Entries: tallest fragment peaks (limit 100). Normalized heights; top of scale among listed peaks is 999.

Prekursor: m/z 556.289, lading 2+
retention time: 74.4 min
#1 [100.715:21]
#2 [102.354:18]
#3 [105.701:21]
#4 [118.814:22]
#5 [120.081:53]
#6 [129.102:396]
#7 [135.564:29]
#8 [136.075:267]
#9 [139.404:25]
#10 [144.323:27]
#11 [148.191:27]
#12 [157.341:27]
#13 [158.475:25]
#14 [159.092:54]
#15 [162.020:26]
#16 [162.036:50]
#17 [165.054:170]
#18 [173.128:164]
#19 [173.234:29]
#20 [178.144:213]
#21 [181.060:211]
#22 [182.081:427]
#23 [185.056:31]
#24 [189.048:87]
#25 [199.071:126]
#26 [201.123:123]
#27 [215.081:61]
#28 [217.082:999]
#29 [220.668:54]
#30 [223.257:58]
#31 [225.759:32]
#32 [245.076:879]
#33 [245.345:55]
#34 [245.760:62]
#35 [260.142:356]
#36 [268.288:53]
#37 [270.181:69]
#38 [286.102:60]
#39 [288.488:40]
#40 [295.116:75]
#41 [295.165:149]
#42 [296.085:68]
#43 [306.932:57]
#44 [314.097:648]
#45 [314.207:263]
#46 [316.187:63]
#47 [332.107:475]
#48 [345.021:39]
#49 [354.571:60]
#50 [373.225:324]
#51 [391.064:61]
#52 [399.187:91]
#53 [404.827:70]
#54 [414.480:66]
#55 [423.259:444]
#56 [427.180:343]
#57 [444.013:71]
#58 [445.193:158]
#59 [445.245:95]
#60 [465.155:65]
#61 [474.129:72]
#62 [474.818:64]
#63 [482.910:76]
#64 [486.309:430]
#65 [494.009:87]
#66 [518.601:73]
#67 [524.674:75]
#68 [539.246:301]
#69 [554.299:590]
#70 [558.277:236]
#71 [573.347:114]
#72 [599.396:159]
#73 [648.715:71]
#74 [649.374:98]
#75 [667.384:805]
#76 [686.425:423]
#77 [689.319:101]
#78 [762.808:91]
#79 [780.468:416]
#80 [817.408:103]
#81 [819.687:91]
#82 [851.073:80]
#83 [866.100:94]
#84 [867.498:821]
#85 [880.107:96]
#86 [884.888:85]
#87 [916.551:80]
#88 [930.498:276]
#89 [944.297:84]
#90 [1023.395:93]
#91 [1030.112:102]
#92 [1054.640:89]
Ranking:
  DESLLMKLY [99%]
Modifications: none
Theoretical neutral mass: 1110.5631 Da
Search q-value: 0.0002
Source protein: Serine/threonine-protein phosphatase 6 regulatory subunit 3 (PPP6R3, Q5H9R7)
Peak annotations:
136.075: Y immonium
173.128: int. SL-CO
182.081: y1
201.123: int. SL
217.082: a2
245.076: b2
260.142: int. MK
295.165: y2
314.097: b3-H2O
314.207: int. SLL
332.107: b3
373.225: int. LMK
423.259: y3
427.180: b4-H2O
445.193: b4
445.245: int. SLLM
486.309: int. LLMK
554.299: y4
558.277: b5
667.384: y5
689.319: b6
780.468: y6
817.408: b7
867.498: y7
930.498: b8

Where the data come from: Source species: Homo sapiens. Recorded for this sample: strain: C8166; material: T cell line cells; treatment: HIV-1 IIIB infection; extract: HLA class I-bound peptides (W6/32 immunoprecipitation). The peptides were analyzed without enzymatic digestion. Source instrument: Orbitrap Fusion Lumos.